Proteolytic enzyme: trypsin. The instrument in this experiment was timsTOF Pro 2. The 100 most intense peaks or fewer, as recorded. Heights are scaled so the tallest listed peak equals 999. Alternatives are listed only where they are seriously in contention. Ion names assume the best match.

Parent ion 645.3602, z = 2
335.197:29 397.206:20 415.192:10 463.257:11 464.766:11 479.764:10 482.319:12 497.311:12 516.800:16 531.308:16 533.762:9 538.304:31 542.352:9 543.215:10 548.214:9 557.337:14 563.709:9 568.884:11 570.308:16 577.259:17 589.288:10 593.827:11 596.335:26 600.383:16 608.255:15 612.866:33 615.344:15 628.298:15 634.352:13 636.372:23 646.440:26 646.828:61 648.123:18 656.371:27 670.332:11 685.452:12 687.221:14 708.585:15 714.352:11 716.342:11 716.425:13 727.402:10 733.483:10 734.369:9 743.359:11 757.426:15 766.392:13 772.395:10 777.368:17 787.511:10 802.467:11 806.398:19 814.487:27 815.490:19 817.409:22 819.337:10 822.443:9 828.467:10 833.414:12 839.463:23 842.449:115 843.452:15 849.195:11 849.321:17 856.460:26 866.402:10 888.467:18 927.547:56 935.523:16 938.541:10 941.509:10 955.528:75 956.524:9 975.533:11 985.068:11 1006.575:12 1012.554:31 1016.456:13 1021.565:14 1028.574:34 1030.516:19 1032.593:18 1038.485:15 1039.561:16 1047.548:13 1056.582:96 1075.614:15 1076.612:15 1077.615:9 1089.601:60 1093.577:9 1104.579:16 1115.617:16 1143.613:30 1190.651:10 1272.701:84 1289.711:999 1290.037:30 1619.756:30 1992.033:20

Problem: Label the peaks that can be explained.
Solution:
634.352 → y(5)
656.371 → b(6)
842.449 → b(7)
843.452 → b(7) iso1
955.528 → b(8)
956.524 → b(8) iso1
1039.561 → b(9)-NH3
1056.582 → b(9)
1089.601 → y(9)
1115.617 → a(10)
1143.613 → b(10)
1190.651 → y(10)
1289.711 → prec

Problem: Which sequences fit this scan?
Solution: VTALRDWITSK
Conf.: secure, 99%
Competing matches: -

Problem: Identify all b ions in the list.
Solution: b6, b7, b8, b9 and b10.

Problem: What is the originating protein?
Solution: Transmembrane protease serine 11E (TMPRSS11E, Q9UL52), residues 410 to 420.

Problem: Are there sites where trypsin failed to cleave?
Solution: The number of missed sites is 1: after R5.

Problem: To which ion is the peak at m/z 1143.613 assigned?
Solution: It is b(10) at m/z 1143.613: the first 10 residues (VTALRDWITS), charge 1+.